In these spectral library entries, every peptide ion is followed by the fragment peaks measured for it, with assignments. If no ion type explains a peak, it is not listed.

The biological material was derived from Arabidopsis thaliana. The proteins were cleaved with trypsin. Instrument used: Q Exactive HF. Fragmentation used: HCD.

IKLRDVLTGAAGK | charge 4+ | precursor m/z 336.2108
101.11 29 Imm-K
129.10 999 y1-H2O
130.09 475 y1-NH3
138.09 47 y3^2
147.11 420 y1
171.13 28 b4^3
186.12 198 y2-H2O
187.11 110 y2-NH3
204.13 689 y2
275.17 538 y3
313.70 167 b5^2
346.21 82 y4
363.24 114 b6^2
385.22 130 int. LRD
403.23 203 y5
416.23 186 y9^2
484.29 69 int. LRDV
626.40 130 b5
697.47 133 a6
725.47 212 b6
Probability correct: 0.99